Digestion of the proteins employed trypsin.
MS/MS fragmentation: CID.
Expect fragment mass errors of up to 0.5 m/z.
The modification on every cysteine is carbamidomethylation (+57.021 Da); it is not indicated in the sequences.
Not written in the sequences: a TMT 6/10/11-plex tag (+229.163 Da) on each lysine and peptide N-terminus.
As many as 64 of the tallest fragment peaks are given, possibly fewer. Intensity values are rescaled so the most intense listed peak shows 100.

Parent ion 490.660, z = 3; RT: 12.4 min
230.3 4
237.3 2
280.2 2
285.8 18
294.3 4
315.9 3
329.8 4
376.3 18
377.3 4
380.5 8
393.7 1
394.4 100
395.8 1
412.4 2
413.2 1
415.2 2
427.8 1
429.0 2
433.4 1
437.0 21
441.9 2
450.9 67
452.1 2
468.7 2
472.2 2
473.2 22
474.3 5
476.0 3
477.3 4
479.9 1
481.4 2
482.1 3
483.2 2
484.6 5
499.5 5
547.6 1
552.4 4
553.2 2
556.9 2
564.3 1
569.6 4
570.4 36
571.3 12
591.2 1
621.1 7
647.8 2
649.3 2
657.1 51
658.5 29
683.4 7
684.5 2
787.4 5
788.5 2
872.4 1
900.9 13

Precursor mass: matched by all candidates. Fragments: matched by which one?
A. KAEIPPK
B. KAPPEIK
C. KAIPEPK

Option A, KAEIPPK. The counts of b and y ions that match are 16 for A, 6 for B and 9 for C.

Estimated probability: 99%
Fragment annotation: y(2)++ 237.3, y(3)++ 285.8, b(1)++ 294.3, b(2)++ 329.8, y(1) 376.3, y(1) isotope 377.3, b(3)++ 394.4, b(4)++ 450.9, y(2) 473.2, y(2) isotope 474.3, b(5)++ 499.5, y(3)-H2O 552.4, y(3)-H2O isotope 553.2, y(3) 570.4, y(3) isotope 571.3, b(2) 658.5, y(4) 683.4, y(4) isotope 684.5, b(3) 787.4, b(3) isotope 788.5